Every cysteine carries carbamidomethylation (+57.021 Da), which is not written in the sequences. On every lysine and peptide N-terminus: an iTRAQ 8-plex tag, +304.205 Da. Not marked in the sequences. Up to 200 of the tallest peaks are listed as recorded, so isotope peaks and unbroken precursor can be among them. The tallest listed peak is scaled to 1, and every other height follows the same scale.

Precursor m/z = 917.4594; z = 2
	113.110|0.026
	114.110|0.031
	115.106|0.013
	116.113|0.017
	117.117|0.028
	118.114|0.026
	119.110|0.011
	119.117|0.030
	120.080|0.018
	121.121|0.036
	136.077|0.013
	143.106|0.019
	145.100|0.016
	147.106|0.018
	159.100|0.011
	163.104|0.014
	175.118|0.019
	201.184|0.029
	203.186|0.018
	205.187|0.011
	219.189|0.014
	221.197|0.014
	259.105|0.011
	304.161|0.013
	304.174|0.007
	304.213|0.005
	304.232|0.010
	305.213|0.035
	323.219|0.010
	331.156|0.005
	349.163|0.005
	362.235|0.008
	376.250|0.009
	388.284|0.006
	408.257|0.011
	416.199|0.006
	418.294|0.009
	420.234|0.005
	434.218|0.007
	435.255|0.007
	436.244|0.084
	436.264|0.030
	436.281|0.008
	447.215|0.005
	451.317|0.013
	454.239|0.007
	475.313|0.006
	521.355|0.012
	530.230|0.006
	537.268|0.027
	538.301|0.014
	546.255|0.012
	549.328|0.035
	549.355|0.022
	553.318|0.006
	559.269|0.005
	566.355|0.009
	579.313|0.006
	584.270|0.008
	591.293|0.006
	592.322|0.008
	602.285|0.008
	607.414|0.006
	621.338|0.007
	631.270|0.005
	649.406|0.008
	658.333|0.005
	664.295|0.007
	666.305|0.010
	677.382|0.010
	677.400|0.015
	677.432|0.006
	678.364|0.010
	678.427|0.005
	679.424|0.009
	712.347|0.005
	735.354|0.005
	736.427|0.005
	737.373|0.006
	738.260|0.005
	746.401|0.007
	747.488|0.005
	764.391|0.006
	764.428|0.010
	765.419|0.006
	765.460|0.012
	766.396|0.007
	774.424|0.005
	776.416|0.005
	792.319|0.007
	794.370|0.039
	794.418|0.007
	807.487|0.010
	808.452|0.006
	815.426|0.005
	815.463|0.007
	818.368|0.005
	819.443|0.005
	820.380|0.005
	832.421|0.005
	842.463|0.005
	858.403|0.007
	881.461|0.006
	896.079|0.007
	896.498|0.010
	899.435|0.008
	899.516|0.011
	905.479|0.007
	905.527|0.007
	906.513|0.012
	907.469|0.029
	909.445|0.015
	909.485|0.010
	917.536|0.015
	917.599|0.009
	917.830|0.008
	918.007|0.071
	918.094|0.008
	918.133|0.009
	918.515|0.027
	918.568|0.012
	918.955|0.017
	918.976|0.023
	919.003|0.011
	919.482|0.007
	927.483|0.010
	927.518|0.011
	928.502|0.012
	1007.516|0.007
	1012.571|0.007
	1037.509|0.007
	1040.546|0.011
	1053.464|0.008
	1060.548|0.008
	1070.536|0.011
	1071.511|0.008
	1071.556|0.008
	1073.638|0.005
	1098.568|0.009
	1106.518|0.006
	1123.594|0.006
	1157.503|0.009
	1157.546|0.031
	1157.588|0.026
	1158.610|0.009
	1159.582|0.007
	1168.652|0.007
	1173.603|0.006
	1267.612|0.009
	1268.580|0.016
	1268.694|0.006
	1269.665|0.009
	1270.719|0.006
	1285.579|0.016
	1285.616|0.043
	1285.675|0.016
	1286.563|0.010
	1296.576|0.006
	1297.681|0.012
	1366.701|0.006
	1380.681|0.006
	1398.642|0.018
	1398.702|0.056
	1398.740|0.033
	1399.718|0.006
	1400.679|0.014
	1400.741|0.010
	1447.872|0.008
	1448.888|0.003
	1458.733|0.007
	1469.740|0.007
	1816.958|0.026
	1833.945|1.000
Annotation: reporter at 113.110, reporter at 114.110, reporter at 115.106, reporter at 116.113, reporter at 117.117, reporter at 118.114, reporter at 119.110, reporter at 119.117, reporter at 121.121, imm Y at 136.077, y1 at 175.118, intact tag at 305.213, a1 at 408.257, b1 at 436.244, y8^2+ at 454.239, a2 at 521.355, y4 at 537.268, b2 at 549.328, a3 at 649.406, y5 at 666.305, b3 at 677.400, a4 at 736.427, y6 at 737.373, b4-18 at 746.401, b4 at 764.428, b4 isotope at 765.419, y7 at 794.370, y8 at 907.469, b5-18 at 909.445, b5 at 927.483, b5 isotope at 928.502, a6 at 1012.571, b6 at 1040.546, y9-17 at 1053.464, y9 at 1070.536, y9 isotope at 1071.556, y10 at 1157.546, b8 at 1168.652, y11-18 at 1267.612, y11-17 at 1268.580, a9 at 1269.665, y11 at 1285.616, b9 at 1297.681, b10-18 at 1366.701, y12-18 at 1380.681, y12 at 1398.702, y12 isotope at 1399.718, p at 1833.945
Hits:
- MLQSYLGAESFQR [firm, 99%]
Mods: only the fixed ones; Formula: C74[13C]7H128N21[15N]O24S; Calculated monoisotopic mass: 1832.9398 Da; Precursor mass error: -19.4 ppm; Cleavages seen: 10 of 12; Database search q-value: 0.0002

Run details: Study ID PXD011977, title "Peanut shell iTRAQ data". Organism: Arachis hypogaea. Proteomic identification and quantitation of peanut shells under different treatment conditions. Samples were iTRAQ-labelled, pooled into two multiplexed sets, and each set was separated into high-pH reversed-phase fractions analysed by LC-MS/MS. Conditions of this sample: run type: fraction series; material: shell; extract: high-pH reversed-phase peptide fraction; itraq channels: mixed treatment conditions. The digestion used trypsin. The instrument in this experiment was TripleTOF 5600.